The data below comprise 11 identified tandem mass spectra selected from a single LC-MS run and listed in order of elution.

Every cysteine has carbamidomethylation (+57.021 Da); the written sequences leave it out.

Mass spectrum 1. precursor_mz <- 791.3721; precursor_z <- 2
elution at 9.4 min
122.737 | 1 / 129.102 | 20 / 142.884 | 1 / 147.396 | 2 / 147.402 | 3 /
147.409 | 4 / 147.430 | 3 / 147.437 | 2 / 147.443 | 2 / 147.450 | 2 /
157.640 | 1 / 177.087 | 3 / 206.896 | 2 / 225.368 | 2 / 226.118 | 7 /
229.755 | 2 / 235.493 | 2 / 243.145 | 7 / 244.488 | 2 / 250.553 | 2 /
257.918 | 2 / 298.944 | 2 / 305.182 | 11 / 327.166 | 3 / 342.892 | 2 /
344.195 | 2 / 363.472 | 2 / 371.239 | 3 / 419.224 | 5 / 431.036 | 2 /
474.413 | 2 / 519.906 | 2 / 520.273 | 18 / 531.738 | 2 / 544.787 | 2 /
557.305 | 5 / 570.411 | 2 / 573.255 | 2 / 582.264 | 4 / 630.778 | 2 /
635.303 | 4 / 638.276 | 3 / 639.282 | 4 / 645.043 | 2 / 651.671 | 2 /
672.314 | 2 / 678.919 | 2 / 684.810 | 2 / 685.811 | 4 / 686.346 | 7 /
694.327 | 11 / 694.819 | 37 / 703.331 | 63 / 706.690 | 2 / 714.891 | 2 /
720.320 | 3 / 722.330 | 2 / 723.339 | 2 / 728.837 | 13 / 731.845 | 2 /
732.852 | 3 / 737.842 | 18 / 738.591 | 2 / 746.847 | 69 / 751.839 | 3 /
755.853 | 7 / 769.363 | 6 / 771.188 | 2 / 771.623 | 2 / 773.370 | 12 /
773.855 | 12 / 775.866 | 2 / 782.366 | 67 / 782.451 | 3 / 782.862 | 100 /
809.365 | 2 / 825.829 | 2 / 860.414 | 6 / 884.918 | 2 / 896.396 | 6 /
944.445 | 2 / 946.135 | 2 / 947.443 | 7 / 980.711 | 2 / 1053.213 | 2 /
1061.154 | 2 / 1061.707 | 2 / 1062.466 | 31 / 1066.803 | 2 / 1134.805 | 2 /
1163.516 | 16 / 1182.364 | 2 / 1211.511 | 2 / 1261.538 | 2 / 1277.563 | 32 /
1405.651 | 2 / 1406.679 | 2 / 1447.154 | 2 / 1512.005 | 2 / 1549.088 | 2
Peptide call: LTRGEESSSDTNKSA
Reliability: almost certain
Elemental formula: C61H104N20O29
Bond coverage: 11 of 14
Assigned peaks: 177.087 [y2], 243.145 [internal-NK], 305.182 [y3], 344.195 [internal-TNK], 371.239 [b3], 419.224 [y4], 520.273 [y5], 531.738 [b10++], 557.305 [b5], 573.255 [b11-H2O++], 582.264 [b11++], 630.778 [b12-NH3++], 635.303 [y6], 639.282 [b12++], 686.346 [b6], 694.327 [b13-H2O++], 694.819 [b13-NH3++], 703.331 [b13++], 722.330 [y7], 737.842 [b14-H2O++], 746.847 [b14++], 773.370 [b7], 782.366 [p-H2O++], 782.862 [p-NH3++], 809.365 [y8], 860.414 [b8], 896.396 [y9], 947.443 [b9], 1062.466 [b10], 1163.516 [b11], 1211.511 [y12], 1277.563 [b12], 1405.651 [b13]

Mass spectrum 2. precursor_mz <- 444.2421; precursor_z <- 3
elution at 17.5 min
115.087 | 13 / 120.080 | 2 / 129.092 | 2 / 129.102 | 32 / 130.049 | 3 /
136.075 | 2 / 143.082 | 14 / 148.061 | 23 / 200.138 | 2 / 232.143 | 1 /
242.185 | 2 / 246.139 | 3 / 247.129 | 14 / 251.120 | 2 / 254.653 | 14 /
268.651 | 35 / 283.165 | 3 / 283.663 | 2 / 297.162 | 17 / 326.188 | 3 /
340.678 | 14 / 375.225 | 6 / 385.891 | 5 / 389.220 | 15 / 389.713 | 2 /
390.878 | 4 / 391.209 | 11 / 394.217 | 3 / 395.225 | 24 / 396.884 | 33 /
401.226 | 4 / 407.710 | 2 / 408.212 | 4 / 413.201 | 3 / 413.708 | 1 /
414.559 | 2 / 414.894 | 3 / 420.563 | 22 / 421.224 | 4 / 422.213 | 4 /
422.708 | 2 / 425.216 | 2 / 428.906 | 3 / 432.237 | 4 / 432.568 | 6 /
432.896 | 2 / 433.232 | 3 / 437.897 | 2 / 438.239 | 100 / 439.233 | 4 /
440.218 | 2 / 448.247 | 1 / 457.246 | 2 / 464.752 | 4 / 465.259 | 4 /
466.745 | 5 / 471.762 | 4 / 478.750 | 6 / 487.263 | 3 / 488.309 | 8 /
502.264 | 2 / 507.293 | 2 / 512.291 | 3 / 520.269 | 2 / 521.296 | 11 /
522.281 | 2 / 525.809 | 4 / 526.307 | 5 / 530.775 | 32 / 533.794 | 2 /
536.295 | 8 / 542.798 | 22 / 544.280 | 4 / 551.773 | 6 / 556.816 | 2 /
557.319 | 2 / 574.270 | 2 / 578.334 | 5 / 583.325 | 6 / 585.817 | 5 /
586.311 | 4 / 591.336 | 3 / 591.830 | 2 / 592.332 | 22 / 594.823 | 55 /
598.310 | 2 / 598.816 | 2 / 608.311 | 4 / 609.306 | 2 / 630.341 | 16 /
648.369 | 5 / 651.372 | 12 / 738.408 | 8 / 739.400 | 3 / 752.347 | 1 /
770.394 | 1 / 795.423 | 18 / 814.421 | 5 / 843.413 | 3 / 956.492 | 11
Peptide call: AAKGAHGSYLKVE
Reliability: almost certain
Elemental formula: C59H95N17O18
Bond coverage: 12 of 12
Assigned peaks: 115.087 [a2], 130.049 [y1-H2O], 136.075 [immonium Y], 143.082 [b2], 148.061 [y1], 200.138 [internal-AK], 242.185 [internal-LK], 247.129 [y2], 268.651 [b6++], 297.162 [b7++], 326.188 [y5++], 340.678 [b8++], 375.225 [y3], 394.217 [internal-KGAH], 396.884 [y11+++], 413.201 [b9-H2O++], 420.563 [y12+++], 422.213 [b9++], 438.239 [p-H2O+++], 466.745 [y8++], 478.750 [b10++], 488.309 [y4], 502.264 [y9++], 530.775 [y10++], 533.794 [b11-H2O++], 536.295 [b6], 542.798 [b11++], 583.325 [b12-H2O++], 585.817 [y11-H2O++], 586.311 [y11-NH3++], 592.332 [b12++], 594.823 [y11++], 630.341 [y12++], 651.372 [y5], 738.408 [y6], 795.423 [y7], 843.413 [b9], 956.492 [b10]

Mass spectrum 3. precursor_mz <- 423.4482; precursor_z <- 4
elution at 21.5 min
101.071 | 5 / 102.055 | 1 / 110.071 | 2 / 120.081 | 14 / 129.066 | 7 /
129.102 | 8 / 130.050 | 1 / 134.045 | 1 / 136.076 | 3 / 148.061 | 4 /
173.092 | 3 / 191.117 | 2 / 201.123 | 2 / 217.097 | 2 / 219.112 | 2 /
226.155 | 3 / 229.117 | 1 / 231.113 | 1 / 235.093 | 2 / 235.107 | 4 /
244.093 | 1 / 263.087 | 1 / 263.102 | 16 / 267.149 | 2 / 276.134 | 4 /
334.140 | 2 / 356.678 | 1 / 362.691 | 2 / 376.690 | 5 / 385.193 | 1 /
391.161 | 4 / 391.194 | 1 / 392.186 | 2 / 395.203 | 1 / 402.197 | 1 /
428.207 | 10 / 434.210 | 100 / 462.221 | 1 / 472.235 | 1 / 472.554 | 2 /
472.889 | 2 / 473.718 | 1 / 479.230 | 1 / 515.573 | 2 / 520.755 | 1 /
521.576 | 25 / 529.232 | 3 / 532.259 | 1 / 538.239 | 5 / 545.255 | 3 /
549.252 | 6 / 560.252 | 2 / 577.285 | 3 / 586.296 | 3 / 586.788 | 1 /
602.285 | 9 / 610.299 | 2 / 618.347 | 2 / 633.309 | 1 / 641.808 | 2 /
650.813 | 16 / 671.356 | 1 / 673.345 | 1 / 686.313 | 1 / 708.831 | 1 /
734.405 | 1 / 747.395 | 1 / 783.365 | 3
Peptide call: GAFDPKEYPHSAKDE
Reliability: almost certain
Elemental formula: C75H107N19O26
Bond coverage: 13 of 14
Assigned peaks: 101.071 [a2], 102.055 [immonium E], 110.071 [immonium H], 120.081 [immonium F], 129.066 [b2], 130.050 [y1-H2O], 136.076 [immonium Y], 148.061 [y1], 191.117 [internal-AF-CO], 219.112 [internal-AF], 226.155 [internal-PK], 235.107 [internal-FD-CO], 263.087 [y2], 263.102 [internal-FD], 276.134 [b3], 334.140 [internal-AFD], 391.161 [b4], 392.186 [y7++], 402.197 [internal-SAKD], 462.221 [y4], 472.554 [y12+++], 472.889 [y12+++ iso1], 473.718 [y8++], 521.576 [y13+++], 529.232 [y9-H2O++], 538.239 [y9++], 545.255 [y14+++], 549.252 [y5], 602.285 [y10++], 686.313 [y6], 783.365 [y7]

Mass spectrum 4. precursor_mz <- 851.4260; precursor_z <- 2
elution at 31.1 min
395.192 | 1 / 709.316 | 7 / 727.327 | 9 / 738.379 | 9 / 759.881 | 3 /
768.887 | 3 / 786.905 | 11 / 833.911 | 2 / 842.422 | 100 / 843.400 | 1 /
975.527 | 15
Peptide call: EPKQEDPRVEVTQF
Reliability: highly likely
Elemental formula: C74H116N20O26
Bond coverage: 5 of 13
Assigned peaks: 395.192 [y3], 709.316 [b6-H2O], 727.327 [b6], 738.379 [y12++], 759.881 [b13-H2O++], 768.887 [b13++], 786.905 [y13++], 842.422 [p-H2O++], 975.527 [y8]

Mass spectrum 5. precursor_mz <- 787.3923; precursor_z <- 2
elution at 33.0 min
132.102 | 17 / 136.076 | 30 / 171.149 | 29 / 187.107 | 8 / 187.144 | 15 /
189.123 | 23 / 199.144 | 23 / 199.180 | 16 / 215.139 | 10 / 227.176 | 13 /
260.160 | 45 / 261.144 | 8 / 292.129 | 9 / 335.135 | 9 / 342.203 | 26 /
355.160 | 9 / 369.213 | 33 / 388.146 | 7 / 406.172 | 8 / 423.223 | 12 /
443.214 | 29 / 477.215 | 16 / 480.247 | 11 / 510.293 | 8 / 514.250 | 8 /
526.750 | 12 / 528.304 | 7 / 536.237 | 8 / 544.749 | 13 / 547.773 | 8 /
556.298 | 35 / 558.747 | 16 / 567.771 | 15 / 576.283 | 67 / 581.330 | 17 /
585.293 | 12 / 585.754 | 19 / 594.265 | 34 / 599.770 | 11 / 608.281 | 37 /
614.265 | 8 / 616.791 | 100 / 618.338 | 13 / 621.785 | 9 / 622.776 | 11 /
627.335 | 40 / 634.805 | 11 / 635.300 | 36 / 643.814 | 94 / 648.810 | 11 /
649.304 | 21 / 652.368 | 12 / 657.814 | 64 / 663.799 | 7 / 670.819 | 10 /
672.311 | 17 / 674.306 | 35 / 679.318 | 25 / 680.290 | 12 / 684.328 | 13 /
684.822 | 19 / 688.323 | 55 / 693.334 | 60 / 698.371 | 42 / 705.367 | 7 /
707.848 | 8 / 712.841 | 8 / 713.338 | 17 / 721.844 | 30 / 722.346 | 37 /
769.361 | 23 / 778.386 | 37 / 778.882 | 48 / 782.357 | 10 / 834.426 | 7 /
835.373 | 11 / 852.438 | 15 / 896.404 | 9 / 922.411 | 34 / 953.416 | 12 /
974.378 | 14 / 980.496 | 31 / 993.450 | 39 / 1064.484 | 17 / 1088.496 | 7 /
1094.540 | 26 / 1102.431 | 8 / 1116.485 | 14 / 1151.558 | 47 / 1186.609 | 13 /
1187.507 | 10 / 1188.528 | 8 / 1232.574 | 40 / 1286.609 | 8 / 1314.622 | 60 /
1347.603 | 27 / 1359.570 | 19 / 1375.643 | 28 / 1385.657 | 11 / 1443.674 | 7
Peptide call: VVPHGQSFQNGYAGI
Reliability: almost certain
Elemental formula: C71H104N20O21
Bond coverage: 10 of 14
Assigned peaks: 132.102 [y1], 136.076 [immonium Y], 171.149 [a2], 189.123 [y2], 199.144 [b2], 260.160 [y3], 292.129 [internal-GYA], 335.135 [internal-NGY], 406.172 [internal-NGYA], 423.223 [y4], 480.247 [y5], 547.773 [b10++], 567.771 [b11-NH3++], 576.283 [b11++], 618.338 [b6], 648.810 [b12-H2O++], 649.304 [b12-NH3++], 657.814 [b12++], 679.318 [y13-H2O++], 684.328 [b13-H2O++], 684.822 [b13-NH3++], 688.323 [y13++], 693.334 [b13++], 705.367 [b7], 712.841 [b14-H2O++], 713.338 [b14-NH3++], 721.844 [b14++], 722.346 [y7], 778.386 [p-H2O++], 778.882 [p-NH3++], 834.426 [b8-H2O], 852.438 [b8], 980.496 [b9], 1094.540 [b10], 1151.558 [b11], 1314.622 [b12], 1375.643 [y13], 1385.657 [b13]

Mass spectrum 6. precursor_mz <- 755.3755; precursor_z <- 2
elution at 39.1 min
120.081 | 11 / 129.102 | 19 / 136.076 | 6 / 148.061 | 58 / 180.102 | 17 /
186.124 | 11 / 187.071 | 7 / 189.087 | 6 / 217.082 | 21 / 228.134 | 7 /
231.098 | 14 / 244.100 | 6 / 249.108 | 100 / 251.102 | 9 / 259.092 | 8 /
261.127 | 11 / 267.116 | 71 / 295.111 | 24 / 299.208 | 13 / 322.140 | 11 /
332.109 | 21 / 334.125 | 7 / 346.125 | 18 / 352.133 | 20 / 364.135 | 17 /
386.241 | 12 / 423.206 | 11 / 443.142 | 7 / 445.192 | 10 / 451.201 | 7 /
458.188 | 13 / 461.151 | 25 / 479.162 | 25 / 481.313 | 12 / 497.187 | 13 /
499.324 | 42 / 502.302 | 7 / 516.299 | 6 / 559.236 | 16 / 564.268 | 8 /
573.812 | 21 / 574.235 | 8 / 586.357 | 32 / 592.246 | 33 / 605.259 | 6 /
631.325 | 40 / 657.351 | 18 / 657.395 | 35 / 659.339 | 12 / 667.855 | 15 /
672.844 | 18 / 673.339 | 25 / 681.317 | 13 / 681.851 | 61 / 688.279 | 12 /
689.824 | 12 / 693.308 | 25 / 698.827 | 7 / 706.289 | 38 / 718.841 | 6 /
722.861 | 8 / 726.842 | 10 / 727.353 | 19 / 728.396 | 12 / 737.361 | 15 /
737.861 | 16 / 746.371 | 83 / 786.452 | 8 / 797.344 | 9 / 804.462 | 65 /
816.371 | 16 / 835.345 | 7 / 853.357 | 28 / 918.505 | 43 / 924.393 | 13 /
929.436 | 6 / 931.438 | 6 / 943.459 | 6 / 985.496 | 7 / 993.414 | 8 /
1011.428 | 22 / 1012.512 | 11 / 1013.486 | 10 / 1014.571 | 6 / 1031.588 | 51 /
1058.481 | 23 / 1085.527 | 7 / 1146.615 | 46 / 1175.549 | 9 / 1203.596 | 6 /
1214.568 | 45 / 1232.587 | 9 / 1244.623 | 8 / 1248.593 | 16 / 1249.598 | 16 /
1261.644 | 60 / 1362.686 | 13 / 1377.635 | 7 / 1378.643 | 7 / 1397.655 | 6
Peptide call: LGKSLSAFNLDDTE
Reliability: almost certain
Elemental formula: C65H104N16O25
Bond coverage: 12 of 13
Assigned peaks: 120.081 [immonium F], 148.061 [y1], 186.124 [internal-GK], 189.087 [internal-DT-CO], 217.082 [internal-DT], 228.134 [internal-NL], 231.098 [y2-H2O], 249.108 [y2], 299.208 [b3], 332.109 [internal-DDT], 346.125 [y3-H2O], 364.135 [y3], 386.241 [b4], 445.192 [internal-LDDT], 458.188 [internal-NLDD], 461.151 [y4-H2O], 479.162 [y4], 481.313 [b5-H2O], 499.324 [b5], 516.299 [b10++], 573.812 [b11++], 574.235 [y5-H2O], 586.357 [b6], 592.246 [y5], 631.325 [b12++], 657.395 [b7], 672.844 [b13-H2O++], 673.339 [b13-NH3++], 681.851 [b13++], 688.279 [y6-H2O], 689.824 [y13-H2O++], 698.827 [y13++], 706.289 [y6], 746.371 [p-H2O++], 786.452 [b8-H2O], 804.462 [b8], 835.345 [y7-H2O], 853.357 [y7], 918.505 [b9], 924.393 [y8], 993.414 [y9-H2O], 1011.428 [y9], 1014.571 [b10-NH3], 1031.588 [b10], 1146.615 [b11], 1244.623 [b12-NH3], 1261.644 [b12], 1362.686 [b13], 1378.643 [y13-H2O]

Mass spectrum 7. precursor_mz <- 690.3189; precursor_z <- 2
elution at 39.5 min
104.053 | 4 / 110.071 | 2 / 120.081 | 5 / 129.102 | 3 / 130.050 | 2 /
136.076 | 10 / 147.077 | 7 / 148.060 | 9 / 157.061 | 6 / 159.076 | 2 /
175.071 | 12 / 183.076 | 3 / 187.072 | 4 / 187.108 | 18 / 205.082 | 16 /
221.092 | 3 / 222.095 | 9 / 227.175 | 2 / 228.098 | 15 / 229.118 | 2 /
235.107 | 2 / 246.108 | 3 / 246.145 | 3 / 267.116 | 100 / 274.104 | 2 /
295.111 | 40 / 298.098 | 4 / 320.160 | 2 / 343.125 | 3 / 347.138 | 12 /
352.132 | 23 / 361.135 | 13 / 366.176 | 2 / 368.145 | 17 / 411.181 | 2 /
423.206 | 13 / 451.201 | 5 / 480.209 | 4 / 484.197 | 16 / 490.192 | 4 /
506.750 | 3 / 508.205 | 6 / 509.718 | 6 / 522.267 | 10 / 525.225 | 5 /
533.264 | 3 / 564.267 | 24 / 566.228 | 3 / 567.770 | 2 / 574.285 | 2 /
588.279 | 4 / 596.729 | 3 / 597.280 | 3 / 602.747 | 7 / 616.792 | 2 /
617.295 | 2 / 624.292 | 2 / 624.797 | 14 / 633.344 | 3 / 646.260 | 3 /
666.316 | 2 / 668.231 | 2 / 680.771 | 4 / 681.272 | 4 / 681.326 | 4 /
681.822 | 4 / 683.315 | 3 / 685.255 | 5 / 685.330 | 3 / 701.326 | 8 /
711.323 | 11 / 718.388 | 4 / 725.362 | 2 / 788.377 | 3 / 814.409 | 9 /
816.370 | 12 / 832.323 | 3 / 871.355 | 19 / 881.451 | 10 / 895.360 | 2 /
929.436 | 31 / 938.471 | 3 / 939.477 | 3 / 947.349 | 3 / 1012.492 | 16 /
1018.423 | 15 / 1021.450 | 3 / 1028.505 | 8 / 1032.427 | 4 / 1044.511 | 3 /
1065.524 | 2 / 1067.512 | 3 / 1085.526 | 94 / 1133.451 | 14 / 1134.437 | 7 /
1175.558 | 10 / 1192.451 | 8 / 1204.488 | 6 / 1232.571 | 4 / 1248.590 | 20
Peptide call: MYGVDLHPVYGE
Reliability: almost certain
Elemental formula: C63H90N14O19S
Bond coverage: 10 of 11
Assigned peaks: 104.053 [immonium M], 110.071 [immonium H], 130.050 [y1-H2O], 136.076 [immonium Y], 148.060 [y1], 187.072 [y2-H2O], 205.082 [y2], 221.092 [internal-YG], 229.118 [internal-DL], 267.116 [a2], 295.111 [b2], 320.160 [internal-YGV], 352.132 [b3], 366.176 [internal-DLH], 368.145 [y3], 423.206 [a4], 451.201 [b4], 506.750 [b9++], 564.267 [y5], 566.228 [b5], 588.279 [b10++], 616.792 [b11++], 617.295 [b11++ iso1], 624.797 [y11++], 683.315 [y6-H2O], 701.326 [y6], 788.377 [a7], 814.409 [y7], 816.370 [b7], 929.436 [y8], 1012.492 [b9], 1028.505 [y9], 1067.512 [y10-H2O], 1085.526 [y10], 1175.558 [b10], 1232.571 [b11], 1248.590 [y11]

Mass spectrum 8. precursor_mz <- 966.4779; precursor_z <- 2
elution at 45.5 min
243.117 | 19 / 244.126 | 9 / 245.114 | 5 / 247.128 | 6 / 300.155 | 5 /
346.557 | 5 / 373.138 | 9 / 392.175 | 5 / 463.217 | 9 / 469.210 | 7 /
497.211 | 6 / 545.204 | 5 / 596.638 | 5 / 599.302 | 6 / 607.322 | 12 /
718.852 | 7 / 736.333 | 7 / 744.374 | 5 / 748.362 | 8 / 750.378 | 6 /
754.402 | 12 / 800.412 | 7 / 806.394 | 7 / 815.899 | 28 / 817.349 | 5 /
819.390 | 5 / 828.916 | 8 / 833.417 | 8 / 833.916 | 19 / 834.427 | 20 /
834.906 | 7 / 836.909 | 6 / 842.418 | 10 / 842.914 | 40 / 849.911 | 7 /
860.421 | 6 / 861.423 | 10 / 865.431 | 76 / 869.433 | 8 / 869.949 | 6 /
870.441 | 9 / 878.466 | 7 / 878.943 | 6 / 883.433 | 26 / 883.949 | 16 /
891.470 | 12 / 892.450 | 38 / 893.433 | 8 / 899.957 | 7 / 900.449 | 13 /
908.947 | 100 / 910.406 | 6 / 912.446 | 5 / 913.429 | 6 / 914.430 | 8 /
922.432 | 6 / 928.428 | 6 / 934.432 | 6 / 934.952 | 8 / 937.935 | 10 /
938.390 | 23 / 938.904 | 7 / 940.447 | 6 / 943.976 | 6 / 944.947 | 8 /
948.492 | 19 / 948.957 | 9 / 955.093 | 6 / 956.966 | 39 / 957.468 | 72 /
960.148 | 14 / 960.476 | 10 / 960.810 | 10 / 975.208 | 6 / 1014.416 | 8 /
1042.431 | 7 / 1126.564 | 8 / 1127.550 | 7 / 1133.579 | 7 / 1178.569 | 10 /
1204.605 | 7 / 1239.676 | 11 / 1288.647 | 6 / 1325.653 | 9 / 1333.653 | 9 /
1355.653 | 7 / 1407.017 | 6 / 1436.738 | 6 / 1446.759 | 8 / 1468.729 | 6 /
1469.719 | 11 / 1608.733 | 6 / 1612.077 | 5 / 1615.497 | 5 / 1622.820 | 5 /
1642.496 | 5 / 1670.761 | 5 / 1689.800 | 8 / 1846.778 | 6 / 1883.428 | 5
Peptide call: DQEILEAELHFPAHVSP
Reliability: almost certain
Elemental formula: C87H130N22O28
Bond coverage: 11 of 16
Assigned peaks: 373.138 [b3], 599.302 [b5], 607.322 [y6], 754.402 [y7], 815.899 [b14++], 865.431 [b15++], 899.957 [b16-H2O++], 900.449 [b16-NH3++], 908.947 [b16++], 910.406 [b8-H2O], 928.428 [b8], 957.468 [p-H2O++], 1133.579 [y10], 1178.569 [b10], 1204.605 [y11], 1325.653 [b11], 1333.653 [y12], 1446.759 [y13]

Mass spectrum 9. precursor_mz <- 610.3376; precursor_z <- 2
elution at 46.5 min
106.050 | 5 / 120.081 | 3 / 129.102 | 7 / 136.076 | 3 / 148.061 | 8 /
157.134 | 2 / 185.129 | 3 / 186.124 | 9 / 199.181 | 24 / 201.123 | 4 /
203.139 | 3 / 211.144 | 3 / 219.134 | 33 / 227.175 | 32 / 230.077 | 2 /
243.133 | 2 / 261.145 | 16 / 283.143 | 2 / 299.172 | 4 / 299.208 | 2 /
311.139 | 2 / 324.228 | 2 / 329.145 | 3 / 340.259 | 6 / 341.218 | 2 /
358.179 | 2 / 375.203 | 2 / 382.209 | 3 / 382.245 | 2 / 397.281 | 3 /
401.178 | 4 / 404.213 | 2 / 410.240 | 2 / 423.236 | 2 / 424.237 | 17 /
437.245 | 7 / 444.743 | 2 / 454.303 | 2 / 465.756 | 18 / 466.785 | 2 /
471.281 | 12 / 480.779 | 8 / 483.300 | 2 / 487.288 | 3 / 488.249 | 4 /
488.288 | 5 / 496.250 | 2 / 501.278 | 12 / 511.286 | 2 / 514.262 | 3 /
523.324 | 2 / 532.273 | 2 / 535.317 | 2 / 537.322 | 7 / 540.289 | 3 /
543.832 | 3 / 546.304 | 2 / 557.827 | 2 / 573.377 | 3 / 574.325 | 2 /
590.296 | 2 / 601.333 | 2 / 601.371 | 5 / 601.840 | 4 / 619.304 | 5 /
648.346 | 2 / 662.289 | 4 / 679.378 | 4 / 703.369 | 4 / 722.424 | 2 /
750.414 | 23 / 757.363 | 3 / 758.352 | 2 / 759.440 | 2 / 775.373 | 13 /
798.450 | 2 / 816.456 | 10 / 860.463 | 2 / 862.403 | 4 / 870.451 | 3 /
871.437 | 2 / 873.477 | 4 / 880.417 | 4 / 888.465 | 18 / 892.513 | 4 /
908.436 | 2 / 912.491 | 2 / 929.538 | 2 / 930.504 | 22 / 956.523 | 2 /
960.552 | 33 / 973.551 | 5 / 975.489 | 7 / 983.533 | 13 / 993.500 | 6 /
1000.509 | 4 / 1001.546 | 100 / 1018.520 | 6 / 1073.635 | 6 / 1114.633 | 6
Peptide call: IILGGFSQGGALS
Reliability: almost certain
Elemental formula: C55H90N14O17
Bond coverage: 11 of 12
Assigned peaks: 106.050 [y1], 120.081 [immonium F], 157.134 [internal-AL-CO], 185.129 [internal-AL], 199.181 [a2], 201.123 [y2-H2O], 219.134 [y2], 227.175 [b2], 299.172 [internal-GGAL], 340.259 [b3], 341.218 [internal-ILGG], 375.203 [internal-LGGF], 397.281 [b4], 404.213 [y5], 454.303 [b5], 514.262 [y6-H2O], 532.273 [y6], 573.377 [a6], 601.333 [p-H2O++], 601.371 [b6], 619.304 [y7], 798.450 [b8-H2O], 816.456 [b8], 862.403 [y10-H2O], 873.477 [b9], 880.417 [y10], 912.491 [b10-H2O], 930.504 [b10], 973.551 [a11], 975.489 [y11-H2O], 983.533 [b11-H2O], 993.500 [y11], 1001.546 [b11], 1114.633 [b12]

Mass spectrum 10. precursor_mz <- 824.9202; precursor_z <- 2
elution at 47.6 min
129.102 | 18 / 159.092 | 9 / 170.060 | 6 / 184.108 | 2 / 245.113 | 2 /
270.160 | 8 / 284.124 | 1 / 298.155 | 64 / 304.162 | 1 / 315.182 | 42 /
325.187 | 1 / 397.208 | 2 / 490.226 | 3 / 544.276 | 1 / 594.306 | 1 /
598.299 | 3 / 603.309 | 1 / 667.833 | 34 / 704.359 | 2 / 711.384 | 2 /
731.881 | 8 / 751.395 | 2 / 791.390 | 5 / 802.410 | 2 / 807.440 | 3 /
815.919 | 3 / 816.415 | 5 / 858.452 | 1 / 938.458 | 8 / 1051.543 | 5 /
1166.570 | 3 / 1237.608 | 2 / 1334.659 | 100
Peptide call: WKPADIFSTLGERE
Reliability: almost certain
Elemental formula: C75H113N19O23
Bond coverage: 12 of 13
Assigned peaks: 159.092 [immonium W], 284.124 [internal-PAD], 298.155 [b2-NH3], 304.162 [y2], 315.182 [b2], 397.208 [internal-PADI], 490.226 [y4], 544.276 [internal-PADIF], 598.299 [b5], 603.309 [y5], 667.833 [y12++], 704.359 [y6], 711.384 [b6], 731.881 [y13++], 751.395 [b13++], 791.390 [y7], 815.919 [p-H2O++], 816.415 [p-NH3++], 858.452 [b7], 938.458 [y8], 1051.543 [y9], 1166.570 [y10], 1237.608 [y11], 1334.659 [y12]

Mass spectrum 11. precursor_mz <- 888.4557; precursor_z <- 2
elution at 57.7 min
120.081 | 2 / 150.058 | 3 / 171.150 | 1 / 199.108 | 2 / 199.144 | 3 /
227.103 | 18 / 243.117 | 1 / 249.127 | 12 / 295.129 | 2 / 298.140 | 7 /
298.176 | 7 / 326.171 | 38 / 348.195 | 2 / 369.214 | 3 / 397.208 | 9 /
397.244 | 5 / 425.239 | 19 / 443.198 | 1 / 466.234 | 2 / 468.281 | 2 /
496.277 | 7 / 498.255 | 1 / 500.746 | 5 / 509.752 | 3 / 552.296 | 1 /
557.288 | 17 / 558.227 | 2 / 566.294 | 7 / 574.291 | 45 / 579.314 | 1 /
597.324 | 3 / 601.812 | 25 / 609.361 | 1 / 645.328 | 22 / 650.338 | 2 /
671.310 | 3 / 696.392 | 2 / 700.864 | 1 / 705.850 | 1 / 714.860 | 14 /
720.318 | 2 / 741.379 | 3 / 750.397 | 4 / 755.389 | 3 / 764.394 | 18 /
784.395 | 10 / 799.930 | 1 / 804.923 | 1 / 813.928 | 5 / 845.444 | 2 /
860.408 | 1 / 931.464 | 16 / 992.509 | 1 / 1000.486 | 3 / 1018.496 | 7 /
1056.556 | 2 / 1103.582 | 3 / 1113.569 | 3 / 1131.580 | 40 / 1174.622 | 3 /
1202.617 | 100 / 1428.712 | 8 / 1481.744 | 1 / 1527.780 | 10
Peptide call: RGNDDLLFSIAPEVVM
Reliability: almost certain
Elemental formula: C78H126N20O25S
Bond coverage: 12 of 15
Assigned peaks: 120.081 [immonium F], 150.058 [y1], 171.150 [internal-VV-CO], 199.108 [internal-PE-CO], 199.144 [internal-VV], 227.103 [internal-PE], 249.127 [y2], 298.140 [internal-APE], 326.171 [internal-PEV], 348.195 [y3], 369.214 [internal-SIAP], 397.208 [internal-APEV], 425.239 [internal-PEVV], 443.198 [b4], 466.234 [b8++], 500.746 [b9-H2O++], 509.752 [b9++], 557.288 [b10-H2O++], 558.227 [b5], 566.294 [b10++], 574.291 [y5], 601.812 [b11++], 645.328 [y6], 650.338 [b12++], 671.310 [b6], 705.850 [b13-H2O++], 714.860 [b13++], 755.389 [b14-H2O++], 764.394 [b14++], 784.395 [b7], 804.923 [b15-H2O++], 813.928 [b15++], 845.444 [y8], 931.464 [b8], 992.509 [y9], 1000.486 [b9-H2O], 1018.496 [b9], 1103.582 [a10], 1113.569 [b10-H2O], 1131.580 [b10], 1174.622 [a11], 1202.617 [b11], 1428.712 [b13], 1527.780 [b14]

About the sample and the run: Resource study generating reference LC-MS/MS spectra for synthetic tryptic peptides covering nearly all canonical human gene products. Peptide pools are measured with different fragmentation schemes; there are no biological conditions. Sample details: run type: standard. These are HCD spectra. The sample consists of synthetic peptides.